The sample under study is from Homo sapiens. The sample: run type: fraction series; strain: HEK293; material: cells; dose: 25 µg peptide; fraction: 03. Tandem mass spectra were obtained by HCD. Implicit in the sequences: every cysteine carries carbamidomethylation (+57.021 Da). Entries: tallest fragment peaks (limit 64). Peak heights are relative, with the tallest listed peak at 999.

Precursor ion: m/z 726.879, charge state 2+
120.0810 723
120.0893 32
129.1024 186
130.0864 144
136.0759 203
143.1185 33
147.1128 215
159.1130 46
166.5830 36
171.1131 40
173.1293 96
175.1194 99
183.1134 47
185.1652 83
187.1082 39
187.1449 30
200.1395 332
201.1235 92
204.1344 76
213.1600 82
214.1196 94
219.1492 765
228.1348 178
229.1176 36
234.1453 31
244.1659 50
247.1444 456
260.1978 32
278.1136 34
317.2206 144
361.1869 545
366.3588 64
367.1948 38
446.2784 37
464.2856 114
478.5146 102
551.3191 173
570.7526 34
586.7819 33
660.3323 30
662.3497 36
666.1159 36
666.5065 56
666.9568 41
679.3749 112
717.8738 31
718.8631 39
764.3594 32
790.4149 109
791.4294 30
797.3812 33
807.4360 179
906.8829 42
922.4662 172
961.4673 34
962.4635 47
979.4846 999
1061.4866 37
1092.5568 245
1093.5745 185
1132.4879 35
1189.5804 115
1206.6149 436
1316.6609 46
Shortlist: {"FVNLGDQQSFGIK": "confident, 99%"}
Mods: none
Matched intensity: 77%
Order not shown by the fragments: F1-V2
Peak assignments: 979.4846 -> y9, 219.1492 -> a2, 120.0810 -> imm(F), 361.1869 -> b3, 247.1444 -> b2, 1206.6149 -> y11, 200.1395 -> internal-NL-CO, 1092.5568 -> y10, 147.1128 -> y1, 129.1024 -> y1-H2O, 807.4360 -> y7, 228.1348 -> internal-NL, 551.3191 -> y5, 922.4662 -> y8, 317.2206 -> y3, 130.0864 -> y1-NH3, 1189.5804 -> y11-NH3, 464.2856 -> y4, 679.3749 -> y6, 790.4149 -> y7-NH3, 214.1196 -> internal-VN, 962.4635 -> y9-NH3, 171.1131 -> internal-LG, 446.2784 -> y4-H2O, 662.3497 -> y6-NH3, 961.4673 -> y9-H2O, 143.1185 -> internal-LG-CO, 260.1978 -> y2, 717.8738 -> p-H2O++